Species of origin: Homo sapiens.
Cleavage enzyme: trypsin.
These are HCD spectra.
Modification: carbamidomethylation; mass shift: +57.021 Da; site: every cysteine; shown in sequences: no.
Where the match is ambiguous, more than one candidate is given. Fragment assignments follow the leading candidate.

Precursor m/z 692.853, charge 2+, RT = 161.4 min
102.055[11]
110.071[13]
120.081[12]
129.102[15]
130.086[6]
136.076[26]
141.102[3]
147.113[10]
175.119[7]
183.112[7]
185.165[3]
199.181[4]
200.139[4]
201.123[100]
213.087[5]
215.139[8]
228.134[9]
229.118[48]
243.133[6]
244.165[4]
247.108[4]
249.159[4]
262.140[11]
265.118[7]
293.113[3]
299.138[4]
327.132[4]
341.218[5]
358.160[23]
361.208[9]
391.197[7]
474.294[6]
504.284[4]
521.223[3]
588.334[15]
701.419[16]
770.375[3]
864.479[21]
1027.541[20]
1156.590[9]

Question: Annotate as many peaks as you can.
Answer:
a2: 201.123
b2: 229.118
immonium Y: 136.076
b3: 358.160
y7: 864.479
y8: 1027.541
y6: 701.419
y1-18: 129.102
y5: 588.334
immonium E: 102.055
y2: 262.140
y1: 147.113
y9: 1156.590
int IN: 228.134
y3: 361.208
int LE-28: 215.139
int YIN: 391.197
int EY-28: 265.118
y4: 474.294
y1-17: 130.086
int LE: 243.133
int INL: 341.218
int YINL: 504.284
int YY: 327.132
int YY-28: 299.138
int IN-28: 200.139
int EY: 293.113
b4: 521.223

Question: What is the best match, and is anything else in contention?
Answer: DLEYYINLVDK
Confidence: firm

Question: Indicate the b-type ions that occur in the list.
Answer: b2, b3 and b4.

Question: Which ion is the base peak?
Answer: m/z 201.123, ion a2, the first 2 residues (DL), charge 1+, minus CO.